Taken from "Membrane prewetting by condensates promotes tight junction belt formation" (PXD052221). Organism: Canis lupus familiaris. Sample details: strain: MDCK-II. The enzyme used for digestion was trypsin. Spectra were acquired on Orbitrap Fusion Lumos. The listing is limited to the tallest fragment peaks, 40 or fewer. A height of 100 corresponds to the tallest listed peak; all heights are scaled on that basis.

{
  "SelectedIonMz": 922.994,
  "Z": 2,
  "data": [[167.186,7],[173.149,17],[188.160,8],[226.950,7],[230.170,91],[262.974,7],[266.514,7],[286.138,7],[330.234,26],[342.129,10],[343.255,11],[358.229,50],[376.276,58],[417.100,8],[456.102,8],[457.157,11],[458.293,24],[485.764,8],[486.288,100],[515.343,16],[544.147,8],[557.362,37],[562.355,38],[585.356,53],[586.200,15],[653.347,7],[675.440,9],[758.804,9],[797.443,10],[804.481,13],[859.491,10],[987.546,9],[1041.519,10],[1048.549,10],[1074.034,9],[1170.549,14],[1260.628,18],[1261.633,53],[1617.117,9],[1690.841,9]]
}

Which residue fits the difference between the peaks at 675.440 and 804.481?
Gap: 129.041 | Match: glutamate (E) | Residue mass: 129.043

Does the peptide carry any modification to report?
Yes; a TMT 6/10/11-plex tag on the N-terminus and a TMT 6/10/11-plex tag on K11.

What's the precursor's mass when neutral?
Using (m/z − 1.00728) × 2, the mass is 1843.973 Da.

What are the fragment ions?
cleaved tag at 230.170, a1 at 330.234, int PDE at 342.129, b1 at 358.229, y1 at 376.276, int PDED at 457.157, a2 at 458.293, b2 at 486.288, a3 at 557.362, y2 at 562.355, b3 at 585.356, int PDEDE at 586.200, y3 at 675.440, b5 at 797.443, y4 at 804.481, y6 at 1048.549, b8 at 1170.549, y8 at 1260.628

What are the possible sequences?
1. (tmt)-QQVPDEDEIWK(tmt) | 99%

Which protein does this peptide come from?
Proline rich coiled-coil 2C (PRRC2C, A0A8C0SKS8), residues 438 to 448.

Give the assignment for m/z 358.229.
The peak at m/z 358.229 is the ion b1, which here means the first residue (Q), charge 1+.

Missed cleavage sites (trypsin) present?
No.

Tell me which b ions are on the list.
b1, b2, b3, b5 and b8.